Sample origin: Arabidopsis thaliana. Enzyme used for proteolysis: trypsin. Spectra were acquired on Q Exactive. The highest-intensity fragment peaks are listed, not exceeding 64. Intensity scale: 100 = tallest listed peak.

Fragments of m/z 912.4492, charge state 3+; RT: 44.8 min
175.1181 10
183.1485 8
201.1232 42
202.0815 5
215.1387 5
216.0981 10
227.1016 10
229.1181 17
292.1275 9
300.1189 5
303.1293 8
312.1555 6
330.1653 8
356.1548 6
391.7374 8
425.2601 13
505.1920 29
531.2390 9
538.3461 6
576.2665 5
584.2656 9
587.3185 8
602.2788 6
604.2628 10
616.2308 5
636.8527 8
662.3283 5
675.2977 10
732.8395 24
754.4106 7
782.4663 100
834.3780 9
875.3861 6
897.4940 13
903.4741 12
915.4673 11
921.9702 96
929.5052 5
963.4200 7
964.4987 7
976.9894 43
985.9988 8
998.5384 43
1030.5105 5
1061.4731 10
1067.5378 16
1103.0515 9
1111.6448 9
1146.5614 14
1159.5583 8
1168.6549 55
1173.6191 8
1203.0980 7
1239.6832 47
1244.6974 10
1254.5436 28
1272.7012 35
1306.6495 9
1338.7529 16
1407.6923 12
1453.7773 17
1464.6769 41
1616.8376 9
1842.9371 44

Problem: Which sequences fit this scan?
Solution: DITNSAYQPEYDVAGITDPFLHIR - 0.99

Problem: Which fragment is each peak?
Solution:
175.1181  y1
425.2601  y3
538.3461  y4
782.4663  y6
391.7374  y6++
897.4940  y7
998.5384  y8
1168.6549  y10
1239.6832  y11
1338.7529  y12
1453.7773  y13
1616.8376  y14
1842.9371  y16
921.9702  y16++
985.9988  y17++
1067.5378  y18++
1103.0515  y19++
1146.5614  y20++
229.1181  b2
330.1653  b3
531.2390  b5
602.2788  b6
976.9894  y17-H2O++
312.1555  b3-H2O
584.2656  b6-H2O
875.3861  b8-H2O
201.1232  a2
202.0815  internal-NS
215.1387  internal-IT
216.0981  internal-TN
227.1016  internal-PE
292.1275  internal-YQ
303.1293  internal-TNS
505.1920  internal-PEYD
604.2628  internal-PEYDV
675.2977  internal-PEYDVA

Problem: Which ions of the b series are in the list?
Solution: b2, b3, b5 and b6.

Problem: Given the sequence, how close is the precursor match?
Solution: The computed m/z is 912.4486; the error is therefore +0.7 ppm.

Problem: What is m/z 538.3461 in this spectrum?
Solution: Ion y4 is the peak at m/z 538.3461: the last 4 residues (LHIR), charge 1+.

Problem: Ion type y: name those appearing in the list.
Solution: y1, y3, y4, y6, y7, y8, y10, y11, y12, y13, y14, y16, y17, y18, y19 and y20.